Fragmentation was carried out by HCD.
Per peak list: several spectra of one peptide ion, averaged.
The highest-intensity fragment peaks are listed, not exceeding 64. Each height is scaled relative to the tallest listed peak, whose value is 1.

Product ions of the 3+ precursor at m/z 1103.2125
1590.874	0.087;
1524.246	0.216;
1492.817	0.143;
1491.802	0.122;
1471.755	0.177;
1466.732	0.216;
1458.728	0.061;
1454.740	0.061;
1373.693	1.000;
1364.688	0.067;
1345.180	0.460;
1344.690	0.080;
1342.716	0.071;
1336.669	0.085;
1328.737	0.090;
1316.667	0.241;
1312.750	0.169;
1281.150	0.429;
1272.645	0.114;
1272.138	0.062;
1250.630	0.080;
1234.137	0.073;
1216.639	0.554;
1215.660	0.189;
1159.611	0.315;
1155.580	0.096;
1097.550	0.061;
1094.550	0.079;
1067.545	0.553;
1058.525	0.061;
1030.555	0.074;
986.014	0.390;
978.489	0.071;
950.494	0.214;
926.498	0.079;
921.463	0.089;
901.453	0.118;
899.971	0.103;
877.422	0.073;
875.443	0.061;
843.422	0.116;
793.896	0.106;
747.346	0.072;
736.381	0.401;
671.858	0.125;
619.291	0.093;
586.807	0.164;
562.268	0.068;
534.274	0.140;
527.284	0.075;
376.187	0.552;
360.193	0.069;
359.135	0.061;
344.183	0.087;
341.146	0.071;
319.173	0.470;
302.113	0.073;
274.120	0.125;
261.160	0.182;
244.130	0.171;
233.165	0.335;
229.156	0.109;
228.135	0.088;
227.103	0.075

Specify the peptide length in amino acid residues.
Residue count: 31.

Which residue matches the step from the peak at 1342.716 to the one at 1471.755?
The spacing of 129.039 matches glutamate (E), whose residue mass is 129.043.

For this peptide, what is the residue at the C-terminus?
Arginine [R].

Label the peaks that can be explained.
internal-NL	228.135
a2	233.165
b2	261.160
internal-DW-28	274.120
internal-DW	302.113
y3	319.173
internal-DWG	359.135
b3	376.187
a4	534.274
b4	562.268
y11^2	586.807
b5	619.291
y13^2	671.858
y14^2	736.381
b7	747.346
y15^2	793.896
y16^2	843.422
y17^2	899.971
y18^2	950.494
y19^2	986.014
y10-17	1058.525
y20^2	1067.545
y21-17^2	1094.550
precursor-17^3	1097.550
y11-17	1155.580
y22^2	1159.611
y23^2	1216.639
y24-18^2	1272.138
y24-17^2	1272.645
y24^2	1281.150
y25^2	1316.667
y26-17^2	1336.669
y13	1342.716
b25^2	1344.690
y26^2	1345.180
b26-17^2	1364.688
y27^2	1373.693
y14-17	1454.740
y28^2	1466.732
y14	1471.755
y29^2	1524.246

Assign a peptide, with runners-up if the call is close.
LFDWGGAENLAYATLVDEGIPVRLSGEDSGR [0.99]

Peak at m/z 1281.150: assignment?
The ion observed at m/z 1281.150 is y24^2. It represents the last 24 residues (ENLAYATLVDEGIPVRLSGEDSGR), charge 2+.

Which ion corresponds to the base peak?
m/z 1373.693 corresponds to y27^2, i.e. the last 27 residues (GGAENLAYATLVDEGIPVRLSGEDSGR), charge 2+.

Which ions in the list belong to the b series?
b2, b3, b4, b5, b7 and b25.